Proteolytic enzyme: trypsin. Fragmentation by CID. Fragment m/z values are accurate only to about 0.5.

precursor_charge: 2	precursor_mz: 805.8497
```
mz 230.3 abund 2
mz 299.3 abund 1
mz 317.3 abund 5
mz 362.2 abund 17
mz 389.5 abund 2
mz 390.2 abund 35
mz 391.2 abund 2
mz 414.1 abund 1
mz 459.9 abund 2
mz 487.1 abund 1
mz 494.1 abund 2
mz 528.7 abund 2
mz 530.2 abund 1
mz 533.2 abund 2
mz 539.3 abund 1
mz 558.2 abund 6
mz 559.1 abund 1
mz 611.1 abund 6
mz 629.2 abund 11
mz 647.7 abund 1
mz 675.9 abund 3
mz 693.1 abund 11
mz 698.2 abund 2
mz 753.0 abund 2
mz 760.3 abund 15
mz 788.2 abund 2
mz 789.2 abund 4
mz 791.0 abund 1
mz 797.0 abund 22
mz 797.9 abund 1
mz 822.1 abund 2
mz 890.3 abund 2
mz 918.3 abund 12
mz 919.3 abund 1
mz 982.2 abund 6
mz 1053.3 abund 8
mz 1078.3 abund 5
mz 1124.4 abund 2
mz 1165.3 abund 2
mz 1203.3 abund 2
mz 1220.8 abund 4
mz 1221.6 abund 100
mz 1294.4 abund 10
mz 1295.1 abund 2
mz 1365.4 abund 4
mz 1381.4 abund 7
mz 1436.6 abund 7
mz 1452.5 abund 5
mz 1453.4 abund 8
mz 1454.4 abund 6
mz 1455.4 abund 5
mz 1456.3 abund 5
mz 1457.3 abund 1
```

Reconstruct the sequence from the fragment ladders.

A precursor at m/z 805.8497 with charge 2+ means a neutral mass of 1609.685 Da.

y-ion ladder, read starting at the C-terminus, from H2O plus a proton (19.018):
y ion 693.1: +674.1 = residues not identified by this step
y ion 822.1: +129.0 = E
y ion 982.2: +160.1 = C(+57.02)
y ion 1053.3: +71.1 = A
y ion 1124.4: +71.1 = A
y ion 1221.6: +97.2 = P
Last y ion to whole peptide (MH+): 389.1 = C(+57.02) with the terminal +229.16

The b ladder begins at 1.007 (a proton) and is read from the N-terminus:
b1 390.2: +389.2 = C(+57.02) with the terminal +229.16
b2 487.1: +96.9 = P
b3 558.2: +71.1 = A
b4 629.2: +71.0 = A
b5 789.2: +160.0 = C(+57.02)
b6 918.3: +129.1 = E
b7 1078.3: +160.0 = C(+57.02)
b8 1165.3: +87.0 = S
b9 1294.4: +129.1 = E
b10 1365.4: +71.0 = A
b11 1436.6: +71.2 = A
Taking water and the last b ion from MH+ leaves 156.1 = R

Match: (+229.16)-C(+57.02)PAAC(+57.02)EC(+57.02)SEAAR, calculated mass 1609.685 Da.

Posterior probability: 0.99
What each peak is: 693.1 is y6, 822.1 is y7, 982.2 is y8, 1053.3 is y9, 1124.4 is y10, 1221.6 is y11, 390.2 is b1, 487.1 is b2, 558.2 is b3, 629.2 is b4, 789.2 is b5, 918.3 is b6, 1078.3 is b7, 1165.3 is b8, 1294.4 is b9, 1365.4 is b10, 1436.6 is b11, 1203.3 is y11-H2O, 362.2 is a1, 530.2 is a3, 797.0 is precursor-H2O++, 391.2 is b1 M+1, 559.1 is b3 M+1, 919.3 is b6 M+1